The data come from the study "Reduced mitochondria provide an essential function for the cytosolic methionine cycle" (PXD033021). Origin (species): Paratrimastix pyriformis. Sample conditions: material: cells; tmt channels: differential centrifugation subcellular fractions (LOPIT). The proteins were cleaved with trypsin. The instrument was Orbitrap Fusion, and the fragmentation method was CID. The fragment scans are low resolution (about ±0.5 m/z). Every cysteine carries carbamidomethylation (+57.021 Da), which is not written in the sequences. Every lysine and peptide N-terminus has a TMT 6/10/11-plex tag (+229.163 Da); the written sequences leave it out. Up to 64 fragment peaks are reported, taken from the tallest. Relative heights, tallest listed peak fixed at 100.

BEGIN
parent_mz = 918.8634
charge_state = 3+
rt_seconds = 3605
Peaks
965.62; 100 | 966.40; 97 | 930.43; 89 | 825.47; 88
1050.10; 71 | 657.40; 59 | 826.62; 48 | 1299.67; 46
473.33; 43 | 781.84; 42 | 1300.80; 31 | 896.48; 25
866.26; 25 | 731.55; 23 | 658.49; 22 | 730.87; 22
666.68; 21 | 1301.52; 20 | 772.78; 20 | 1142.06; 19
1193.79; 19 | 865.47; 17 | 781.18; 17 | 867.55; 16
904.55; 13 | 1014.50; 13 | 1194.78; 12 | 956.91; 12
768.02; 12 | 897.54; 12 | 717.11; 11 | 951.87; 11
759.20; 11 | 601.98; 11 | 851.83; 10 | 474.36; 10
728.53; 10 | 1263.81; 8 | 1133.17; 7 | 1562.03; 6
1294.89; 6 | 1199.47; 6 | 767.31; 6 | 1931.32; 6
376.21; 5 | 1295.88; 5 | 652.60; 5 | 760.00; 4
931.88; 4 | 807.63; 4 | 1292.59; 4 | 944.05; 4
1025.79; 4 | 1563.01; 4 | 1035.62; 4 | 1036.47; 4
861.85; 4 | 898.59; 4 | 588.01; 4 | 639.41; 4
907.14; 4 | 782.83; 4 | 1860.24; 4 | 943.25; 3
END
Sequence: EKKEEETPAEAPAPSPK (99%)
Formula: C111[13C]16H208N24[15N]4O38
Monoisotopic mass: 2753.5623 Da
Error: +2.2 ppm
From protein: C2H2-type domain-containing protein (PAPYR_4384, A0ABQ8UMF1)
Protein's organism: Paratrimastix pyriformis
Order not fixed by the main ion series: E1-E4, P8-A9, P14-S15
Fragment annotation: 376.21: y1, 473.33: y2, 474.36: y2 13C, 601.98: b4(2+), 657.40: y4, 658.49: y4 13C, 666.68: b5(2+), 728.53: y5, 730.87: b6(2+), 768.02: y13-18(2+), 781.84: b7(2+), 807.63: y6-18, 825.47: y6, 826.62: y6 13C, 865.47: b9(2+), 896.48: y7, 897.54: y7 13C, 930.43: b10(2+), 965.62: b11(2+), 1014.50: b12(2+), 1142.06: b15(2+), 1193.79: y10, 1194.78: y10 13C, 1294.89: y11, 1295.88: y11 13C, 1562.03: b7, 1563.01: b7 13C